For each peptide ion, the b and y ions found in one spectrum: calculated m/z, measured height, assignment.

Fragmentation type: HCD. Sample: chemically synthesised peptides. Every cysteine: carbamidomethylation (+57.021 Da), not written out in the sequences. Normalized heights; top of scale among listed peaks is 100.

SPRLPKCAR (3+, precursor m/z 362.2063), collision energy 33
171.100; 2 [b3^2+] / 175.119; 30 [y1]
185.092; 1 [b2] / 203.597; 4 [y3^2+]
227.642; 5 [b4^2+] / 246.156; 20 [y2]
316.171; 7 [y5^2+] / 341.193; 46 [b3]
372.713; 2 [y6^2+] / 406.187; 100 [y3]
420.231; 3 [b7^2+] / 450.763; 9 [y7^2+]
454.277; 43 [b4] / 499.290; 40 [y8^2+]
534.282; 25 [y4] / 631.334; 13 [y5]
679.425; 6 [b6] / 744.419; 4 [y6]

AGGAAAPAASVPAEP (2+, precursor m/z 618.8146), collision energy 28
116.071; 100 [y1] / 129.066; 3 [b2]
186.087; 4 [b3] / 245.113; 4 [y2]
257.124; 8 [b4] / 328.162; 21 [b5]
399.199; 34 [b6] / 413.203; 38 [y4]
496.251; 9 [b7] / 567.289; 24 [b8]
638.326; 14 [b9] / 725.358; 9 [b10]
824.426; 26 [b11] / 838.430; 15 [y9]
992.516; 7 [b13] / 1121.559; 17 [b14]

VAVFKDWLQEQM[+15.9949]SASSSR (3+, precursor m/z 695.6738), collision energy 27
171.113; 77 [b2] / 175.119; 14 [y1]
262.151; 12 [y2] / 270.181; 32 [b3]
349.183; 12 [y3] / 435.193; 24 [y8^2+]
436.215; 53 [y4] / 507.252; 44 [y5]
544.300; 9 [b9^2+] / 563.743; 12 [y10^2+]
594.284; 100 [y6] / 620.285; 13 [y11^2+]
741.320; 78 [y7] / 834.886; 16 [y14^2+]
846.451; 30 [b7] / 869.378; 46 [y8]
908.420; 50 [y15^2+] / 957.954; 58 [y16^2+]
959.535; 47 [b8] / 993.473; 44 [y17^2+]
998.421; 42 [y9] / 1087.594; 19 [b9]
1126.479; 12 [y10]

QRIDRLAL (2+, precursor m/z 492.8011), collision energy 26
132.102; 42 [y1] / 203.139; 36 [y2]
285.167; 23 [b2] / 335.193; 58 [b5^2+]
391.735; 18 [b6^2+] / 398.251; 8 [b3]
427.254; 100 [b7^2+] / 472.324; 100 [y4]
513.278; 94 [b4] / 587.351; 28 [y5]
700.435; 76 [y6]

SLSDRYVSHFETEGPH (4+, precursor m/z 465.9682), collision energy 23
156.077; 2 [y1] / 201.123; 6 [b2]
253.130; 1 [y2] / 288.155; 1 [b3]
310.151; 1 [y3] / 408.680; 1 [y7^2+]
439.194; 1 [y4] / 441.211; 1 [b11^3+]
454.727; 1 [b8^2+] / 477.209; 1 [y8^2+]
486.897; 1 [y12^3+] / 520.725; 1 [y9^2+]
523.257; 1 [b9^2+] / 525.239; 2 [y13^3+]
540.241; 2 [y5] / 554.250; 100 [y14^3+]
570.259; 1 [y10^2+] / 591.945; 8 [y15^3+]
651.791; 1 [y11^2+] / 661.312; 1 [b11^2+]
669.284; 1 [y6] / 711.836; 1 [b12^2+]
722.347; 1 [b6] / 804.868; 1 [b14^2+]
816.352; 1 [y7] / 908.447; 1 [b8]

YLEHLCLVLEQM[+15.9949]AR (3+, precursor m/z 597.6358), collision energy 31
175.119; 12 [y1] / 246.156; 10 [y2]
261.129; 2 [y4^2+] / 277.155; 6 [b2]
382.192; 8 [y6^2+] / 393.191; 15 [y3]
408.689; 14 [b6^2+] / 465.231; 8 [b7^2+]
521.250; 53 [y4] / 543.256; 9 [b4]
568.284; 9 [y9^2+] / 650.293; 80 [y5]
656.340; 19 [b5] / 763.377; 100 [y6]
816.371; 68 [b6] / 862.445; 13 [y7]
929.455; 73 [b7] / 1028.523; 39 [b8]
1141.607; 5 [b9]

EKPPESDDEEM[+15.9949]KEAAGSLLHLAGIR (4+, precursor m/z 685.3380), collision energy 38
175.119; 57 [y1] / 258.145; 13 [b2]
288.203; 8 [y2] / 333.706; 73 [y6^2+]
345.224; 22 [y3] / 355.198; 13 [b3]
416.262; 78 [y4] / 529.346; 100 [y5]
554.335; 15 [y11^2+] / 581.293; 13 [b5]
589.854; 25 [y12^2+] / 652.253; 13 [b11^2+]
654.375; 7 [y13^2+] / 666.405; 95 [y6]
718.423; 16 [y14^2+] / 779.489; 31 [y7]
795.385; 8 [y22^3+] / 892.573; 17 [y8]
979.605; 10 [y9] / 1036.626; 39 [y10]
1107.663; 17 [y11] / 1178.700; 15 [y12]
1307.743; 11 [y13]

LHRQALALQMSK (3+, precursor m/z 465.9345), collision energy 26
147.113; 23 [y1] / 204.129; 1 [b3^2+]
234.145; 21 [y2] / 251.150; 22 [b2]
268.159; 10 [b4^2+] / 303.677; 89 [b5^2+]
339.186; 12 [y6^2+] / 360.219; 90 [b6^2+]
365.185; 24 [y3] / 395.738; 68 [b7^2+]
407.251; 2 [b3] / 452.280; 29 [b8^2+]
493.244; 34 [y4] / 516.309; 45 [b9^2+]
535.310; 2 [b4] / 573.327; 77 [y10^2+]
581.829; 9 [b10^2+] / 606.328; 74 [y5]
606.347; 74 [b5] / 625.345; 9 [b11^2+]
641.856; 97 [y11^2+] / 677.365; 100 [y6]
719.431; 14 [b6] / 790.449; 38 [y7]
790.468; 38 [b7] / 861.486; 5 [y8]
903.552; 9 [b8] / 1031.611; 3 [b9]

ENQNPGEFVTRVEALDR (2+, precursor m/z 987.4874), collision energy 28
175.119; 100 [y1] / 474.267; 43 [y4]
486.194; 5 [b4] / 603.336; 21 [y10^2+]
702.378; 4 [y6] / 744.894; 33 [y13^2+]
769.311; 4 [b7] / 801.915; 13 [y14^2+]
865.945; 11 [y15^2+] / 900.432; 3 [b16^2+]
922.966; 96 [y16^2+] / 1500.708; 12 [b13]

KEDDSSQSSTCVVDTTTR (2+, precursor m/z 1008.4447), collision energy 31
175.119; 18 [y1] / 258.145; 13 [b2]
276.167; 6 [y2] / 373.172; 33 [b3]
377.214; 19 [y3] / 478.262; 100 [y4]
488.199; 68 [b4] / 575.231; 7 [b5]
593.289; 61 [y5] / 662.263; 21 [b6]
692.357; 47 [y6] / 790.321; 25 [b7]
791.426; 19 [y7] / 877.353; 23 [b8]
944.397; 7 [y17^2+] / 951.456; 32 [y8]
964.385; 17 [b9] / 1052.504; 35 [y9]
1065.433; 7 [b10] / 1139.536; 54 [y10]
1225.464; 7 [b11] / 1226.568; 78 [y11]
1324.532; 18 [b12] / 1354.627; 30 [y12]
1423.601; 17 [b13] / 1441.659; 23 [y13]
1528.691; 30 [y14] / 1538.628; 23 [b14]
1643.718; 6 [y15]